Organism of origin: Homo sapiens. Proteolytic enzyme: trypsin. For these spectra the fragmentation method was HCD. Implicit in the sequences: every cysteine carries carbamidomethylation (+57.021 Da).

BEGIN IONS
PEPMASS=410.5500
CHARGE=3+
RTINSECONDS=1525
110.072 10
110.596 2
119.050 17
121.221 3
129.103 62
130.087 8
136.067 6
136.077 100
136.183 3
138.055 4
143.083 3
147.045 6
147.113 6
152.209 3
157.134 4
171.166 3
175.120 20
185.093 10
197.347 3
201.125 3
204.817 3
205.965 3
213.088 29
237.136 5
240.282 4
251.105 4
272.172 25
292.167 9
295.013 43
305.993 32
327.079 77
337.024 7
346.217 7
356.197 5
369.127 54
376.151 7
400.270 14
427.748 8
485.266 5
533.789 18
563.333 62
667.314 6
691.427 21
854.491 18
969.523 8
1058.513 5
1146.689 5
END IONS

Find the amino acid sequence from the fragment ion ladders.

The precursor ion (m/z 410.5500, charge 3+) has a neutral mass of 1228.628 Da.

Starting from water plus a proton (19.018), the y series reads from the C-terminus:
y1 175.120: +156.102 = R
y2 272.172: +97.052 = P
y3 400.270: +128.098 = K
y4 563.333: +163.063 = Y
y5 691.427: +128.094 = K
y6 854.491: +163.064 = Y
y7 969.523: +115.032 = D
Subtract the last y ion from the whole peptide (MH+): 260.11 = a gap (could be L/I + M(+15.99), or P + Y, in either order)

b ladder (N-terminus first), start = proton (1.007):
b? 376.151: +375.144 = an unresolved gap
b? 667.314: +291.163 = a gap (could be K + Y, in either order)

Result: [gap 260.11]DYKYKPR, incomplete where a mass is shown.

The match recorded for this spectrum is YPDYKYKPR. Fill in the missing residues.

260.11: YP, 260.116 by calculation
The whole peptide comes to 1228.624 Da, against 1228.628 measured.

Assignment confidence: very strong
Fragment matches: y1 (175.120); y2 (272.172); y3 (400.270); y4 (563.333); y5 (691.427); y5(2+) (346.217); y6 (854.491); y6(2+) (427.748); y7 (969.523); y7(2+) (485.266); y8(2+) (533.789); y8(3+) (356.197); b3 (376.151); b5 (667.314); internal PD-CO (185.093); internal PD (213.088); internal YK (292.167); imm Y (136.077)